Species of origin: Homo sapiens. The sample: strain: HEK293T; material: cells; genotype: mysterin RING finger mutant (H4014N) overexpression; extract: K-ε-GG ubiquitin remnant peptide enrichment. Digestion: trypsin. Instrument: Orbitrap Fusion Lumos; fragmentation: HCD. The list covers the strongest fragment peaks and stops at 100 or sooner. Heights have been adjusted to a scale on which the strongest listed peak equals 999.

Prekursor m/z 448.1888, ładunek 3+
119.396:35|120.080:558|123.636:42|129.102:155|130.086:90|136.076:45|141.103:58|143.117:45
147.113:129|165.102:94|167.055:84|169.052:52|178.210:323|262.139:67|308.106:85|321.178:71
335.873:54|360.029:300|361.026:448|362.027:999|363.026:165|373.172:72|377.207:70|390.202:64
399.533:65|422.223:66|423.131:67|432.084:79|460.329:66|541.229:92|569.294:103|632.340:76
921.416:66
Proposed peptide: FC(cam)DQC(cam)K(gg)QDK (confidence 99%)
Monoisotopic mass: 1341.5442 Da
Bond coverage: 6 of 8
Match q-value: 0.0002
From protein: Armadillo repeat-containing protein 6 (ARMC6, Q6NXE6)
Neutral mass: 1341.545 Da
Residues whose order the peaks leave open: F1-C2, Q4-C5
Fragment annotation:
| m/z | ion |
|---|---|
| 147.113 | y1 |
| 262.139 | y2 |
| 390.202 | y3 |
| 632.340 | y4 |
| 308.106 | b2 |
| 423.131 | b3 |
| 129.102 | y1-H2O |
| 130.086 | y1-NH3 |
| 373.172 | y3-NH3 |
| 120.080 | immonium F |